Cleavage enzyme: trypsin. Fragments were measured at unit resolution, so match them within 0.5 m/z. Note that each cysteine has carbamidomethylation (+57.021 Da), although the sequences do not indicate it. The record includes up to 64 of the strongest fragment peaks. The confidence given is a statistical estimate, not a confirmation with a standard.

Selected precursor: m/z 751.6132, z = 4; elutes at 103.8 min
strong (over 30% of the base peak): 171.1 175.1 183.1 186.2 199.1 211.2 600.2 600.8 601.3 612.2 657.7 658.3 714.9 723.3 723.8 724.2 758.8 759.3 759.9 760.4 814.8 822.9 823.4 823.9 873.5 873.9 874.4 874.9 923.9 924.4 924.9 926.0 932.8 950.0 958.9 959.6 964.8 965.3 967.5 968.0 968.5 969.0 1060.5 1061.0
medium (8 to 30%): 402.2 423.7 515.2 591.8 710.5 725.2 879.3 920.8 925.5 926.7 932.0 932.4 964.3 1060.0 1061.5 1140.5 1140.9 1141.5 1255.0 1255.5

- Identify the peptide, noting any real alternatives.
  * LPTGKDLCGQSTTQAMDQYTFELSRR (prob. 0.99)

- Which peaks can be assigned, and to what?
  * 175.1 = y1
* 823.4 = y13++
* 873.9 = y14++
* 923.9 = y15++
* 1060.0 = y18++
* 879.3 = y22+++
* 932.0 = y24+++
* 964.3 = y25+++
* 211.2 = b2
* 612.2 = b6
* 183.1 = a2
* 1140.5 = b11-NH3 or y19++

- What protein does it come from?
  Vitamin D-binding protein (Gc, P21614), residues 328 to 353.